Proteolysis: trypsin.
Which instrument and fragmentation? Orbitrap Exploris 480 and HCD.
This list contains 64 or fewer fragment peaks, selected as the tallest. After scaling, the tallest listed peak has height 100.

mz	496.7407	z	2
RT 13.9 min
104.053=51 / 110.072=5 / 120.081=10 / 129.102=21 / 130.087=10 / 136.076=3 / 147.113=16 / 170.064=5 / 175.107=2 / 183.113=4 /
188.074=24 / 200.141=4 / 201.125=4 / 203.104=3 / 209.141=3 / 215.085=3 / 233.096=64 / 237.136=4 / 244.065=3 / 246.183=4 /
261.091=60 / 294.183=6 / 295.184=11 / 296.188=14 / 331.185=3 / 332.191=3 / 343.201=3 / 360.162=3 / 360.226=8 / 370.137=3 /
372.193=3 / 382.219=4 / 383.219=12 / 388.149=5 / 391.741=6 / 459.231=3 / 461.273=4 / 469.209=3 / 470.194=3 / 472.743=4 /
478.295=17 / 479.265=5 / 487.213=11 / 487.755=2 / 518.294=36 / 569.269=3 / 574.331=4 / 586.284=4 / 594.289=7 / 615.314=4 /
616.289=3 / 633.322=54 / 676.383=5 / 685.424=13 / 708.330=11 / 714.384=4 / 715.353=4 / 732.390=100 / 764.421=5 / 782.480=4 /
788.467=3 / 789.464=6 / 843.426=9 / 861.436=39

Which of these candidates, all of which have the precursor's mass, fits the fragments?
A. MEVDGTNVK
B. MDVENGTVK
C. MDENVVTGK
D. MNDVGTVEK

The answer is A. Matched ions (b and y): 10 for A, 4 for B, 2 for C and 2 for D.

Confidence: 0.99
Peak labels:
| m/z | ion |
|---|---|
| 147.11 | y1 |
| 246.18 | y2 |
| 360.23 | y3 |
| 461.27 | y4 |
| 518.29 | y5 |
| 633.32 | y6 |
| 732.39 | y7 |
| 861.44 | y8 |
| 261.09 | b2 |
| 360.16 | b3 |
| 129.10 | y1-H2O |
| 130.09 | y1-NH3 |
| 343.20 | y3-NH3 |
| 615.31 | y6-H2O |
| 616.29 | y6-NH3 |
| 714.38 | y7-H2O |
| 843.43 | y8-H2O |
| 233.10 | a2 |
| 388.15 | internal-DGTN |
| 104.05 | imm M |
Probable second peptide in the scan: HVELDNPPEIAKK, 3+, precursor 497.27. Ions: b2 237.14, b4 479.27, b5 594.29, y6 685.42, b6 708.33, y7 782.48